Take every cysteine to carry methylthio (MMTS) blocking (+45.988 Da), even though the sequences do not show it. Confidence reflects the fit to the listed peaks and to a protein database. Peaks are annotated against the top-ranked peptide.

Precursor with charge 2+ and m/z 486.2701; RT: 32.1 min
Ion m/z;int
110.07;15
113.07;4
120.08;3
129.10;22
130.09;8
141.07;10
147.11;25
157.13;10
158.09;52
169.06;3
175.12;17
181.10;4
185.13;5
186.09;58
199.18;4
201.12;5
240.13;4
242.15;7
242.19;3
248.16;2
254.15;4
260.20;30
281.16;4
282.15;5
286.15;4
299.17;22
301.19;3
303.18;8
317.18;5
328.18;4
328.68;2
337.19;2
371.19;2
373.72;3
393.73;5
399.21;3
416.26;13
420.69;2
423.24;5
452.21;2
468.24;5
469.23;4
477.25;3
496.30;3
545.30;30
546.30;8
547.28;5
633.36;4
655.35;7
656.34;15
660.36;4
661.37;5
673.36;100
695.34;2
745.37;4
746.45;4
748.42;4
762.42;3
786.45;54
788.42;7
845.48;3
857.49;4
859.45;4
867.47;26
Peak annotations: 175.12 y1, 303.18 y2, 416.26 y3, 545.30 y4, 673.36 y5, 337.19 y5^2, 786.45 y6, 393.73 y6^2, 186.09 b2, 299.17 b3, 286.15 y2-NH3, 655.35 y5-H2O, 656.34 y5-NH3, 328.18 y5-H2O^2, 328.68 y5-NH3^2, 169.06 b2-NH3, 281.16 b3-H2O, 282.15 b3-NH3, 158.09 a2, 157.13 AI-CO internal, 185.13 AI internal, 242.15 IQ internal, 371.19 IQE internal
Ranked matches:
* NAIQEIQR (confidence 0.99)
Mods: none | Mass error: +6.2 ppm | Cleavages seen: 6 of 7 | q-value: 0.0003 | Protein: Cullin-3 (Cul3, B5DF89) | Residues: 39-46 | Taxon: Rattus norvegicus | Precursor neutral mass: 970.526 Da | Order not shown by the fragments: N1-A2

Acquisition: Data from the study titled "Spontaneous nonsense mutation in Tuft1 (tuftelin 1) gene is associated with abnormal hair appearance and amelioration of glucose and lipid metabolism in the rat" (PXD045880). Species of origin: Rattus norvegicus. The proteins underwent trypsin digestion. Data were collected with HCD fragmentation on Orbitrap Exploris 480.